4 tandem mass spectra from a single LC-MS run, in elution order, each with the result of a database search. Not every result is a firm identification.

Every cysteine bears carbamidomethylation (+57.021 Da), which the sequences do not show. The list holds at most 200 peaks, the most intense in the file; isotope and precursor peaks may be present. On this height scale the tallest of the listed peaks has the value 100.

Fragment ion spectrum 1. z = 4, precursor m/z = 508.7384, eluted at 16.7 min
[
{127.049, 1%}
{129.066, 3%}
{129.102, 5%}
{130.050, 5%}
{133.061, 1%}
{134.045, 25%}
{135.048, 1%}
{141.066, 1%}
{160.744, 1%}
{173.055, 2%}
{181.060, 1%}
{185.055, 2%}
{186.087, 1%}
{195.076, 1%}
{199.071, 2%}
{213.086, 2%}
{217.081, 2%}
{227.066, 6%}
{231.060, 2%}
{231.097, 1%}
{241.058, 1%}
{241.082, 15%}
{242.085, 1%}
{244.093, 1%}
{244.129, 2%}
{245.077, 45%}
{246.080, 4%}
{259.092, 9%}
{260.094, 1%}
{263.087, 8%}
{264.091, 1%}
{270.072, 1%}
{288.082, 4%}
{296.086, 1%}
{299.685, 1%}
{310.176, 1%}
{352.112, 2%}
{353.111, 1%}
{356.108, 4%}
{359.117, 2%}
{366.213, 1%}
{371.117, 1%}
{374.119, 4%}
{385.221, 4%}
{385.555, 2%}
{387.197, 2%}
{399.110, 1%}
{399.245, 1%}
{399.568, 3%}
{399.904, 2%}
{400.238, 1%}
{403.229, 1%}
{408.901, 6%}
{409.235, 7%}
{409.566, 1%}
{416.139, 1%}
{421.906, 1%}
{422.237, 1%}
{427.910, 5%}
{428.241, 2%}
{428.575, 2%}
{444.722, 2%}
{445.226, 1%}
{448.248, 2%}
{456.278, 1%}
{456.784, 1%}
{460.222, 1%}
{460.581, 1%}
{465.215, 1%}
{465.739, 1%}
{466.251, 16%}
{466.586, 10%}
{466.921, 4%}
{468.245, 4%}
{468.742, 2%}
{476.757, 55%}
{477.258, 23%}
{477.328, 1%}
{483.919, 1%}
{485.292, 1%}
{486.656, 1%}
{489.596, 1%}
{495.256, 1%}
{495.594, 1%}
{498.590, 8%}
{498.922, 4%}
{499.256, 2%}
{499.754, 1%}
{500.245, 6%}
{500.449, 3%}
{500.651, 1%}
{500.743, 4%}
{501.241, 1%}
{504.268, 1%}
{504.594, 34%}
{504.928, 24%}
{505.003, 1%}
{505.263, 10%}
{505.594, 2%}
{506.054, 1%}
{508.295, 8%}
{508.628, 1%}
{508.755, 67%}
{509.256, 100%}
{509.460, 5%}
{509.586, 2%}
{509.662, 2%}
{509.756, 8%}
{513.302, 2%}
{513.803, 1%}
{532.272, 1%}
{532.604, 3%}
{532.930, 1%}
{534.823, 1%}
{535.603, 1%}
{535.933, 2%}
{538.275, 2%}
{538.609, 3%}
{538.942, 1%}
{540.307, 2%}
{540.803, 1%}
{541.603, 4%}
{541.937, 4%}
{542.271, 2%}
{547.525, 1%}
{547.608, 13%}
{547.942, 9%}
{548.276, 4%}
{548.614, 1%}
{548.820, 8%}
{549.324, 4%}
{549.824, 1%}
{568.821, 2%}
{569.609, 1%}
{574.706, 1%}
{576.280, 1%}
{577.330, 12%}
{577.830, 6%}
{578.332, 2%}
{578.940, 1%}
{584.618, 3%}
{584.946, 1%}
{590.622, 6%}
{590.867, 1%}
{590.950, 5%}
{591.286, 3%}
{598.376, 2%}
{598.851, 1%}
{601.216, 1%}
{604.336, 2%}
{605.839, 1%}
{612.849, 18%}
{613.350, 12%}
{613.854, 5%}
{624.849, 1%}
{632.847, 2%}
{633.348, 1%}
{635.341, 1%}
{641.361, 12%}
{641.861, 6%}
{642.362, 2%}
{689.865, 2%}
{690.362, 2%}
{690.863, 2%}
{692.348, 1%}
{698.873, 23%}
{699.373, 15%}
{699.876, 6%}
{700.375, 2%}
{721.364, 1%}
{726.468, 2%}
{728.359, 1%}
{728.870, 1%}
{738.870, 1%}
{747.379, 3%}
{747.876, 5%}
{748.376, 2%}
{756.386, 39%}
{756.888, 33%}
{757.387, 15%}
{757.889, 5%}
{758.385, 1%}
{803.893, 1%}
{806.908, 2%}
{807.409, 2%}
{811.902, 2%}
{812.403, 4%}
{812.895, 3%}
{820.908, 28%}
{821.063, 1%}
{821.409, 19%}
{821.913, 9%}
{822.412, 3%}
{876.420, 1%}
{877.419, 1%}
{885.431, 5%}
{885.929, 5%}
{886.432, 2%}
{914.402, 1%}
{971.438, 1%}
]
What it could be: {"RKNAKKGQGGAGAGDDEEED": "99%"}
Chemical formula: C79H130N28O35 | Monoisotopic mass: 2030.9253 Da | Cleavages seen: 14 of 19 | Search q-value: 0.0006 | Neutral mass: 2030.924 Da
Assignments: 245.08: y2-H2O, 756.39: b16^2, 504.59: b16^3, 756.89: b16^2 13C, 820.91: b17^2, 134.05: y1, 504.93: b16^3 13C, 698.87: b15^2, 821.41: b17^2 13C, 612.85: b13^2, 466.25: b15^3, 699.37: b15^2 13C, 757.39: b16^2 13C2, 241.08: internal-EE-H2O, 547.61: b17^3, 577.33: b12^2, 641.36: b14^2, 613.35: b13^2 13C, 505.26: b16^3 13C2, 466.59: b15^3 13C, 547.94: b17^3 13C, 259.09: internal-EE, 821.91: b17^2 13C2, 263.09: y2, 548.82: b11^2, 409.24: b13^3 13C, 699.88: b15^2 13C2, 408.90: b13^3, 590.62: b18^3, 641.86: b14^2 13C, 577.83: b12^2 13C, 747.88: b16-NH3^2, 757.89: b16^2 13C3, 427.91: b14^3, 885.43: b18^2, 885.93: b18^2 13C, 613.85: b13^2 13C2, 246.08: y2-H2O 13C, 549.32: b11^2 13C, 288.08: internal-GDD, 466.92: b15^3 13C2, 385.22: b12^3, 374.12: y3-H2O, 548.28: b17^3 13C2, 822.41: b17^2 13C3, 747.38: b16-H2O^2, 129.07: internal-GA, 690.36: b15-NH3^2, 173.06: internal-GD, 385.56: b12^3 13C, 231.06: internal-DD, 604.34: b13-NH3^2, 748.38: b16-NH3^2 13C, 578.33: b12^2 13C2, 598.38: b5, 811.90: b17-H2O^2, 690.86: b15-NH3^2 13C, 726.47: b6, 689.87: b15-H2O^2, 886.43: b18^2 13C2, 428.24: b14^3 13C, 632.85: b14-NH3^2, 505.59: b16^3 13C3, 540.31: b11-NH3^2, 642.36: b14^2 13C2, 568.82: b12-NH3^2, 513.30: b10^2, 428.58: b14^3 13C2, 359.12: internal-AGDD, 700.38: b15^2 13C3, 549.82: b11^2 13C2, 231.10: internal-EE-CO, 242.09: internal-EE-H2O 13C, 135.05: y1 13C, 876.42: b18-H2O^2, 548.61: b17^3 13C3, 186.09: internal-NA, 456.28: b8^2, 540.80: b11-NH3^2 13C, 456.78: b8^2 13C, 366.21: b11^3, 513.80: b10^2 13C, 260.09: internal-EE 13C, 633.35: b14-NH3^2 13C, 409.57: b13^3 13C2, 244.09: internal-AGD, 399.25: b3, 264.09: y2 13C

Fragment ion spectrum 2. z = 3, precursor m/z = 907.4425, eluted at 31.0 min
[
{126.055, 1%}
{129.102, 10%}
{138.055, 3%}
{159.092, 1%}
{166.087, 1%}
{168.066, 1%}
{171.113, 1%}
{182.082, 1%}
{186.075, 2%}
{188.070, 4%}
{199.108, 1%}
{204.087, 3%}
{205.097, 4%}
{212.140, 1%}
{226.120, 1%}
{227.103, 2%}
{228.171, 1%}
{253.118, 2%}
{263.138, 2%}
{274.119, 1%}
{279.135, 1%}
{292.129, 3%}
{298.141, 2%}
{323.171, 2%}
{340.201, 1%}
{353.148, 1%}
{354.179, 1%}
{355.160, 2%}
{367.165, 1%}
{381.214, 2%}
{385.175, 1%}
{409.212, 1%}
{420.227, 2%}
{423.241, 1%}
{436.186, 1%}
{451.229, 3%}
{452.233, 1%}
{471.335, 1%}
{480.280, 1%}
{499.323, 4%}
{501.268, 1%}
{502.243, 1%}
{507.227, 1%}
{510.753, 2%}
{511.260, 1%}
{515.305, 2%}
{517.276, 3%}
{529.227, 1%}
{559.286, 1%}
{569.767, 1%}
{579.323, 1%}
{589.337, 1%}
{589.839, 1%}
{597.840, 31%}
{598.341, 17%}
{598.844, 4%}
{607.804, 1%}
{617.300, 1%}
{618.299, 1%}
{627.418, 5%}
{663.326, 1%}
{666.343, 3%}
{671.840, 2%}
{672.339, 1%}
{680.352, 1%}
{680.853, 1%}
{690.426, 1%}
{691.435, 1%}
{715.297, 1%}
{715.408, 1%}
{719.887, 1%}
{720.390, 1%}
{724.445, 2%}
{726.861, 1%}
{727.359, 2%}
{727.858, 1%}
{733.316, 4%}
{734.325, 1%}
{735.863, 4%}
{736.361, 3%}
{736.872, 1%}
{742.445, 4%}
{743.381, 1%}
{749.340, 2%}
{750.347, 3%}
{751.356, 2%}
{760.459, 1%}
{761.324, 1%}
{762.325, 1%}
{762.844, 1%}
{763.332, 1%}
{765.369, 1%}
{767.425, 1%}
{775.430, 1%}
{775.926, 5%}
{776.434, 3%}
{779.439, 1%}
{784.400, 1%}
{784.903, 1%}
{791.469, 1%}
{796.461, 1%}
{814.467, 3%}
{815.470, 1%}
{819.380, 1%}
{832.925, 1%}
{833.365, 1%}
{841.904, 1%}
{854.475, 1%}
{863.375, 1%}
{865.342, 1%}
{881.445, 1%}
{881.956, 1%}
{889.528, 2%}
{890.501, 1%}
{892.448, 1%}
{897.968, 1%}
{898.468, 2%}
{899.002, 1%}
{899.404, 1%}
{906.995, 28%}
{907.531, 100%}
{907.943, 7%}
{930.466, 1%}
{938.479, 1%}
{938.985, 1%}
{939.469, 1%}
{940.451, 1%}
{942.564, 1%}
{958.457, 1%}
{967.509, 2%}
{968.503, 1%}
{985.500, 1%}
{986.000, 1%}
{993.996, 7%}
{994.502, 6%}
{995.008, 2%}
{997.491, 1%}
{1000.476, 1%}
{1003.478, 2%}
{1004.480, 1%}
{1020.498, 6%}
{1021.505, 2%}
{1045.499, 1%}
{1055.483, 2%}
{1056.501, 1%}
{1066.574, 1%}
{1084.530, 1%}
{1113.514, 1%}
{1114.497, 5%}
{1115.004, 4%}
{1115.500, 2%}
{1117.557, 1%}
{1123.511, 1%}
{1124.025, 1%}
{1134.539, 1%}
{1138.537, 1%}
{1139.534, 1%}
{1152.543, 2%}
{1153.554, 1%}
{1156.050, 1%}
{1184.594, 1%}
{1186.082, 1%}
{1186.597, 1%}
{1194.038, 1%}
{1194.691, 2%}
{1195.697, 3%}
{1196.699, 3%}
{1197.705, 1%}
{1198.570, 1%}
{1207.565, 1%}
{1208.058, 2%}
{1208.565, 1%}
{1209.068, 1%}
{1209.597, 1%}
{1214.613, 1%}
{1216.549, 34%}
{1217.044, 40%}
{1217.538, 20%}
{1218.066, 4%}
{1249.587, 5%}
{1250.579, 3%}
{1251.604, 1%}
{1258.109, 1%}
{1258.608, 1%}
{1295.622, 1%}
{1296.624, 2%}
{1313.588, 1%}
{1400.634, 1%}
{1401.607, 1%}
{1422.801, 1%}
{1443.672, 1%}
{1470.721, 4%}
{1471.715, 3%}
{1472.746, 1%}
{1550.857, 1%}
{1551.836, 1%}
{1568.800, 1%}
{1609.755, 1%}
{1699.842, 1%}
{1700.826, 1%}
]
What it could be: {"NKQHQQQQPPQQPPPPQPEASGSW with an M+1 precursor": "99%"}
Chemical formula: C118H175N37O38 | Monoisotopic mass: 2718.2899 Da | Cleavages seen: 15 of 23 | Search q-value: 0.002 | Neutral mass: 2719.306 Da (M+1 peak)
Assignments: 994.00: b17^2, 1020.50: b8, 994.50: b17^2 13C, 1249.59: y12, 733.32: y7, 735.86: b12^2, 1470.72: b12, 205.10: y1, 451.23: internal-QQPP, 736.36: b12^2 13C, 517.28: internal-PPPPQ, 1250.58: y12 13C, 292.13: y2, 1471.72: b12 13C, 995.01: b17^2 13C2, 298.14: internal-PEA, 323.17: internal-QPP, 1055.48: y10, 1021.51: b8 13C, 1152.54: y11, 355.16: internal-QPE, 510.75: b8^2, 420.23: internal-QPPP, 1003.48: b8-NH3, 727.36: b12-NH3^2, 671.84: b11^2, 436.19: y4, 159.09: imm W, 734.33: y7 13C, 832.93: b14^2, 986.00: b17-NH3^2 13C, 881.45: b15^2, 1153.55: y11 13C, 663.33: b11-NH3^2, 726.86: b12-H2O^2, 784.40: b13^2, 529.23: internal-PEASGS, 1258.61: b23^2 13C, 1214.61: b10, 559.29: b9^2, 507.23: y5, 1186.08: b21^2, 385.18: internal-PEAS, 892.45: b7, 354.18: b3-NH3, 502.24: b8-NH3^2, 727.86: b12-NH3^2 13C, 784.90: b13^2 13C, 1004.48: b8-NH3 13C, 1699.84: y16, 1117.56: b9, 607.80: b10^2, 715.30: y7-H2O, 985.50: b17-NH3^2, 226.12: b2-NH3, 452.23: internal-QQPP 13C, 274.12: y2-H2O, 1258.11: b23^2, 1134.54: y11-H2O, 672.34: b11^2 13C

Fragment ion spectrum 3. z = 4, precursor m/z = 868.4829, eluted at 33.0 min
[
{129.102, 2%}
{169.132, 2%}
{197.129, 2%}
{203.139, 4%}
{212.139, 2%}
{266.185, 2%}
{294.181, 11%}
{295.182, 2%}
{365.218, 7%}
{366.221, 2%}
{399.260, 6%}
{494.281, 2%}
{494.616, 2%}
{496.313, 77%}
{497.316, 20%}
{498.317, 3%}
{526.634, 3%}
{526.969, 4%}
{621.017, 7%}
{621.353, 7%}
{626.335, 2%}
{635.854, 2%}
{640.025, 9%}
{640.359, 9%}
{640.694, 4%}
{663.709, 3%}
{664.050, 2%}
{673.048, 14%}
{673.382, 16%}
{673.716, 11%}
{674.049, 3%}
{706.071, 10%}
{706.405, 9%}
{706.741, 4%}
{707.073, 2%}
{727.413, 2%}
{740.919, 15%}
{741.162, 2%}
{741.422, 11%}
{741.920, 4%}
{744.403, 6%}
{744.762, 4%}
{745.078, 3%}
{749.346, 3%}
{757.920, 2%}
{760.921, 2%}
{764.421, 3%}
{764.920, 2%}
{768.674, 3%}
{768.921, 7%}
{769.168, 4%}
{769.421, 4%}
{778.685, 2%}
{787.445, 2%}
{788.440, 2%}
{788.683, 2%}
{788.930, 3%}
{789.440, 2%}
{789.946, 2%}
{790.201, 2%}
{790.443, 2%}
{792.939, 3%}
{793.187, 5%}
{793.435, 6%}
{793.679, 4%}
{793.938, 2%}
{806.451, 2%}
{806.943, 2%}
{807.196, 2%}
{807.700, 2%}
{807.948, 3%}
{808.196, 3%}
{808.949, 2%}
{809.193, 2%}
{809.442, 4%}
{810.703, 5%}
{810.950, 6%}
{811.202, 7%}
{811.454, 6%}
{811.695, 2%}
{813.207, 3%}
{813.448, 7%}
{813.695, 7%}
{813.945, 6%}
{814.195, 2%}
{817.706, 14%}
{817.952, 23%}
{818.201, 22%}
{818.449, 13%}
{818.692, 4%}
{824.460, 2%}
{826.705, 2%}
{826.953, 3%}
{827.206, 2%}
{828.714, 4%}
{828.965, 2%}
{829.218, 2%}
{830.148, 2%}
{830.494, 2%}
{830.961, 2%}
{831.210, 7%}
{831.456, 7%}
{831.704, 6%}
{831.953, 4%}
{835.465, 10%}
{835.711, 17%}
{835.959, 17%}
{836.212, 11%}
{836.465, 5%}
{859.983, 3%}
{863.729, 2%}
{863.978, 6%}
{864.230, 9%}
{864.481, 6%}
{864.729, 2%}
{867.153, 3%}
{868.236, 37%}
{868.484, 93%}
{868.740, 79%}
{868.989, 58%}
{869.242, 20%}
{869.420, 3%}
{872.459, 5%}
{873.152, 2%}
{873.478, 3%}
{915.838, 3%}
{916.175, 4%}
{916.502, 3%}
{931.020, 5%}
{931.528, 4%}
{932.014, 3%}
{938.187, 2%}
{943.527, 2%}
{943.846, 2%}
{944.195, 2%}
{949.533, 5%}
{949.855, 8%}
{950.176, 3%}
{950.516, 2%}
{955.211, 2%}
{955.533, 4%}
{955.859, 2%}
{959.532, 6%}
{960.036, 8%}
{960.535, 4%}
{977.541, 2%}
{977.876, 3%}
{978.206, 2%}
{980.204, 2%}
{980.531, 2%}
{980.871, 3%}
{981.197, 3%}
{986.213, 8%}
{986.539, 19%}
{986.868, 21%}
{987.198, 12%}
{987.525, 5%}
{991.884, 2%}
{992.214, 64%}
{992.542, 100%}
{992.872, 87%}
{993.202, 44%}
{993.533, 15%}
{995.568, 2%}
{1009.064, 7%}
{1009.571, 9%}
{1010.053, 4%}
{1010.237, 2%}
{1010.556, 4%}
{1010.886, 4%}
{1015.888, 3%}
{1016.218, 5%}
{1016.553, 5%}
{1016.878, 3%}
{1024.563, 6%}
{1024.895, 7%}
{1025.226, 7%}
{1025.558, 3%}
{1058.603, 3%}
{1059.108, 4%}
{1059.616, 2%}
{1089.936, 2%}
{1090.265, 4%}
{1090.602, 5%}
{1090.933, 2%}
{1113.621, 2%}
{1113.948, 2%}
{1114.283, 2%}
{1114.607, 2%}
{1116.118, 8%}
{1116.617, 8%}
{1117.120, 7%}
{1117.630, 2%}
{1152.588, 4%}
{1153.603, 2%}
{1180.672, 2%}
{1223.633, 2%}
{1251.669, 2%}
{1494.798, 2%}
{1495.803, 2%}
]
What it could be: {"RKESQKDRKNPLPPSVGVVDKKEETQPPVAL with an M+1 precursor": "98%"}
Chemical formula: C151H257N45O48 | Monoisotopic mass: 3468.9053 Da | Cleavages seen: 15 of 30 | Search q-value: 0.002 | Neutral mass: 3469.902 Da (M+1 peak)
Assignments: 992.54: b26^3 13C, 868.48: precursor^4 13C, 992.87: b26^3 13C2, 868.74: precursor^4 13C2, 496.31: y5, 992.21: b26^3, 868.99: precursor^4 13C3, 993.20: b26^3 13C3, 868.24: precursor^4, 497.32: y5 13C, 986.54: y19-H2O^2, 673.38: b18^3 13C, 740.92: b12^2, 673.05: b18^3, 741.42: b12^2 13C, 294.18: internal-PPV, 673.72: b18^3 13C2, 706.07: b19^3, 640.36: b17^3 13C, 706.41: b19^3 13C, 1009.57: b18^2 13C, 640.03: b17^3, 864.23: precursor-NH3^4 13C, 960.04: b17^2 13C, 1116.62: b20^2 13C, 1116.12: b20^2, 1025.23: b27^3 13C2, 365.22: internal-PPVA, 1117.12: b20^2 13C2, 621.02: b16^3, 621.35: b16^3 13C, 1009.06: b18^2, 1024.90: b27^3 13C, 864.48: precursor-NH3^4 13C2, 863.98: precursor-NH3^4, 959.53: b17^2, 1024.56: b27^3, 399.26: y4, 931.02: b16^2, 1090.60: b29^3 13C2, 872.46: b7, 1059.11: b19^2 13C, 741.92: b12^2 13C2, 931.53: b16^2 13C, 1090.27: b29^3 13C, 706.74: b19^3 13C2, 203.14: y2, 640.69: b17^3 13C2, 916.18: b24^3 13C, 960.54: b17^2 13C2, 526.97: b13^3 13C, 498.32: y5 13C2, 674.05: b18^3 13C3, 1058.60: b19^2, 916.50: b24^3 13C2, 1025.56: b27^3 13C3, 915.84: b24^3, 526.63: b13^3, 1090.93: b29^3 13C3, 1113.95: b30^3 13C, 863.73: precursor-H2O^4, 864.73: precursor-NH3^4 13C3, 197.13: internal-PV, 1089.94: b29^3, 1059.62: b19^2 13C2, 1117.63: b20^2 13C3, 1114.28: b30^3 13C2, 1113.62: b30^3, 764.92: y28^4, 494.62: b12^3 13C, 295.18: internal-PPV 13C, 635.85: b10^2, 707.07: b19^3 13C3, 828.97: b14-H2O^2, 494.28: b12^3, 169.13: internal-PV-CO, 366.22: internal-PPVA 13C

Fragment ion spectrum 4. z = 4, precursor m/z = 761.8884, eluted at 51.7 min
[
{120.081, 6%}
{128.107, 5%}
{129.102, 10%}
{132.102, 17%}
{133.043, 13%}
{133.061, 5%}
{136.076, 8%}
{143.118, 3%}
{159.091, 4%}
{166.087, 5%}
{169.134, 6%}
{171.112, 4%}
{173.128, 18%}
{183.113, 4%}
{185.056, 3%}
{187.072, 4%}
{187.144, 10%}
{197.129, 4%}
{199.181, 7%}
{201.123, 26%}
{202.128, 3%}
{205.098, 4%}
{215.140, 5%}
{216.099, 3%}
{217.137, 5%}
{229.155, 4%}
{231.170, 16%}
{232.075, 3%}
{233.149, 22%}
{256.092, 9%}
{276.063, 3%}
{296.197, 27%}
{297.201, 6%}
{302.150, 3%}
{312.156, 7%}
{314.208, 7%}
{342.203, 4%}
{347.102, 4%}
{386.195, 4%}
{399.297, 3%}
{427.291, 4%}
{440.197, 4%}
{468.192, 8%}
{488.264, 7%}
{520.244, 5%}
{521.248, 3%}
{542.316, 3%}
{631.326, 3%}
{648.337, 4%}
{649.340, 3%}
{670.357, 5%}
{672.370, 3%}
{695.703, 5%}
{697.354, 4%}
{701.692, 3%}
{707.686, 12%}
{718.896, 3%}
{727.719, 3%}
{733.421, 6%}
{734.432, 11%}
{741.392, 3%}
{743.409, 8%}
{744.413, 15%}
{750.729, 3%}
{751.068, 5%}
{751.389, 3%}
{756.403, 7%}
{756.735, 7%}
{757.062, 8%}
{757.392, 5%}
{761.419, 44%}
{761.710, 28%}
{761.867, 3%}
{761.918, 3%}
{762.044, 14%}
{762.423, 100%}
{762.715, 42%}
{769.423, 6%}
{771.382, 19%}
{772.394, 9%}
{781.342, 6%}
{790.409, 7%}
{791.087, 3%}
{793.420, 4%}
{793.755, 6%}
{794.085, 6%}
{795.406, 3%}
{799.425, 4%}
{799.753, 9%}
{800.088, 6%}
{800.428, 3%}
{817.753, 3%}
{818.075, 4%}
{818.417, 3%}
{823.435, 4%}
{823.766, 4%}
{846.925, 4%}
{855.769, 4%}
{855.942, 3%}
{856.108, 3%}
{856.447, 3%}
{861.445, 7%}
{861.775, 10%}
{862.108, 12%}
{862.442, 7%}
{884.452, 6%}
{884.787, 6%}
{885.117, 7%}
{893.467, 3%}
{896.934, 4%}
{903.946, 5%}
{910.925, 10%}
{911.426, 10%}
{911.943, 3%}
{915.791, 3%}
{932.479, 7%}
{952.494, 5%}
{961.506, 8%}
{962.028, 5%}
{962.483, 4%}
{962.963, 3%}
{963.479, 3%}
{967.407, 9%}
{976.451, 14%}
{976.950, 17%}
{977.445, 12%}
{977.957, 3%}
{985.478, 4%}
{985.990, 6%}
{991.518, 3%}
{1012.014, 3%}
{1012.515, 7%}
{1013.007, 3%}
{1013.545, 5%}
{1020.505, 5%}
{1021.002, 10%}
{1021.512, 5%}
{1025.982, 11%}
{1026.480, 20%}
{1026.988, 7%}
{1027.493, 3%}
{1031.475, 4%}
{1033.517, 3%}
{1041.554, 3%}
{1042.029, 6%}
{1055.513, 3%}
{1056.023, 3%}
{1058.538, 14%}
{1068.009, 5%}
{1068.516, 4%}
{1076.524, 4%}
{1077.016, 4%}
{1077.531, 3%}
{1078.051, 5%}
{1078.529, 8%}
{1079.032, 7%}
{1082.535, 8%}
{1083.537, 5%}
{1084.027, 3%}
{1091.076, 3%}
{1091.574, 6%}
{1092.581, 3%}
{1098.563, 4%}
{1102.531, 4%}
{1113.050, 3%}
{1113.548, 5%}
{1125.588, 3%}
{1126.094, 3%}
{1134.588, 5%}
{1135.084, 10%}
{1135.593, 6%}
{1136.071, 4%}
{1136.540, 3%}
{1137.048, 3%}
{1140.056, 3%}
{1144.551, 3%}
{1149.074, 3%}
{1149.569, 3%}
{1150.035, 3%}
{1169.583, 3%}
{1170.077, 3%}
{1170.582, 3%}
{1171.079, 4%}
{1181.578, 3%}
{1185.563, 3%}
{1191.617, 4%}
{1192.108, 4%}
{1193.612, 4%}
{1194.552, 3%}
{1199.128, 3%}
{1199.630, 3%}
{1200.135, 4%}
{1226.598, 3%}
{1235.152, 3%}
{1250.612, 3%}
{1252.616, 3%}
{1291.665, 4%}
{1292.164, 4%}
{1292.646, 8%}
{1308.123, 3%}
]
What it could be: {"VTIIDAPGHRDFIKNMITGTSQADCAVL with an M+1 precursor": "80%", "VTIIDAPGHRDFIKN[+0.9840]MITGTSQADCAVL": "10%"}
Neutral mass: 3043.524 Da (M+1 peak)
Assignments (best match): 296.20: b3-H2O, 201.12: b2, 173.13: a2, 132.10: y1, 231.17: y2, 133.04: imm C(cam), 1135.08: b21^2 13C, 799.75: b22^3 13C, 961.51: b17^2, 314.21: b3, 861.45: y16^2, 1091.57: b20^2 13C, 120.08: imm F, 1135.59: b21^2 13C2, 297.20: b3-H2O 13C, 800.09: b22^3 13C2, 1134.59: b21^2, 183.11: b2-H2O, 342.20: internal-IID, 427.29: b4, 1292.16: b24^2 13C, 347.10: internal-ADC, 1291.67: b24^2, 799.43: b22^3, 727.72: b20^3, 542.32: b5, 800.43: b22^3 13C3, 399.30: a4, 1126.09: b21-H2O^2 13C, 1125.59: b21-H2O^2, 202.13: b2 13C, 1091.08: b20^2

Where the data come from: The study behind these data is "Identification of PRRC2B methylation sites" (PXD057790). Taxonomy: Homo sapiens. The study asks whether arginines in the RG-rich regions of the human RNA-binding protein PRRC2B are methylated. HA-tagged PRRC2B was immunoprecipitated from transfected HEK 293T cells, digested with chymotrypsin and analysed by LC-MS/MS to map methylated arginines. Conditions of this sample: strain: HEK 293T; extract: chymotrypsin digest. The proteins were cleaved with chymotrypsin. Instrument: Q Exactive; fragmentation: HCD.